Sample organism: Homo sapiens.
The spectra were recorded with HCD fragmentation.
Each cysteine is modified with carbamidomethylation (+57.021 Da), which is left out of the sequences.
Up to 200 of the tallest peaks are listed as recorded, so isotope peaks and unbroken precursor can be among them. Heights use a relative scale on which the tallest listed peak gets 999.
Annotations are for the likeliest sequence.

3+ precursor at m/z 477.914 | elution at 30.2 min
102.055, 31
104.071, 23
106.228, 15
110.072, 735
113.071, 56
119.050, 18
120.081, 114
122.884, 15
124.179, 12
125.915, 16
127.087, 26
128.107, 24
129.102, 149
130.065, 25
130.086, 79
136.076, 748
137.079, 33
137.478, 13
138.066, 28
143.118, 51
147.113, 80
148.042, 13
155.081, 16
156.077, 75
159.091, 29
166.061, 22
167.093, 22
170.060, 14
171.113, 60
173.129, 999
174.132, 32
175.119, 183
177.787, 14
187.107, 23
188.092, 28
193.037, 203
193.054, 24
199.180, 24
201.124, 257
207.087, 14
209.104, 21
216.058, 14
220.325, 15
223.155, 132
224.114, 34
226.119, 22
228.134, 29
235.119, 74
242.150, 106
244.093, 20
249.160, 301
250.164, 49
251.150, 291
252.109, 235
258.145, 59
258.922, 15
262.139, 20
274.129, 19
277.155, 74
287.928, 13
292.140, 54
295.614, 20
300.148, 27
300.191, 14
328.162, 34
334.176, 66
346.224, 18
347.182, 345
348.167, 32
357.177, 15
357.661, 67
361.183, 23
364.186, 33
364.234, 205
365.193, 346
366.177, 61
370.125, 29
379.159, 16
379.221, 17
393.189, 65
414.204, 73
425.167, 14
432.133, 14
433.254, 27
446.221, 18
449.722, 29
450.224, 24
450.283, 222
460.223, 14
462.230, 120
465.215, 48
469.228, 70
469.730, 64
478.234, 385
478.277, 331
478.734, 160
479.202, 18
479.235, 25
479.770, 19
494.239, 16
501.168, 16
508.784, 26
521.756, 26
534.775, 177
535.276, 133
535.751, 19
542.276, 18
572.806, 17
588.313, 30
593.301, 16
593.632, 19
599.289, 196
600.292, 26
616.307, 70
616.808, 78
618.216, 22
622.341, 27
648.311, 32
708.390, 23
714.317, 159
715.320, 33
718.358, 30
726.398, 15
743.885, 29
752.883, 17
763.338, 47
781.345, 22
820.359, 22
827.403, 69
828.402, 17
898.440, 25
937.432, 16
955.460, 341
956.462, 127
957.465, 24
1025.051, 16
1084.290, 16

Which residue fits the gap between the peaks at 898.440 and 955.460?
The spacing of 57.020 matches glycine (G), whose residue mass is 57.021.

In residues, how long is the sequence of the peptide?
Residue count: 13.

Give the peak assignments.
y1 +R = 175.12 | y3 +AD = 361.18 | y4 +T = 462.23 | y5 +H = 599.29 | y5++ = 300.15 | y6 +D = 714.32 | y6++ = 357.66 | y7 +L = 827.40 | y7++ = 414.20 | y8 +A = 898.44 | y8++ = 449.72 | y9 +G = 955.46 | y10++ +L = 534.78 | y11++ +Y = 616.31 | b2 +SL = 201.12 | b3 +Y = 364.19 | y9-H2O++ = 469.23 | a2 = 173.13 | int LG-CO = 143.12 | int LG = 171.11 | int LGA = 242.15 | int LY-CO = 249.16 | int LY = 277.16 | int YLG = 334.18 | int GALD = 357.18 | int LDH = 366.18 | imm H = 110.07 | imm Y = 136.08 | imm Y iso1 = 137.08 | a2 iso1 = 174.13 | int LY-CO iso1 = 250.16 | y8++ iso1 = 450.22 | y9-H2O++ iso1 = 469.73 | y10++ iso1 = 535.28 | y5 iso1 = 600.29 | y11++ iso1 = 616.81 | y6 iso1 = 715.32 | y7 iso1 = 828.40 | y9 iso1 = 956.46 | y9 iso2 = 957.47

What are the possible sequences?
SLYLGALDHTADR
How sure: almost certain, 99%
Other contenders: nothing close

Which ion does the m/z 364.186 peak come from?
The annotation at m/z 364.186 is b3, which stands for the first 3 residues (SLY), charge 1+.

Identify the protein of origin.
Angiotensinogen (AGT, P01019), residues 136 to 148.

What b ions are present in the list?
b2 and b3.

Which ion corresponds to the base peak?
Assignment for m/z 173.129: a2, i.e. the first 2 residues (SL), charge 1+, minus CO.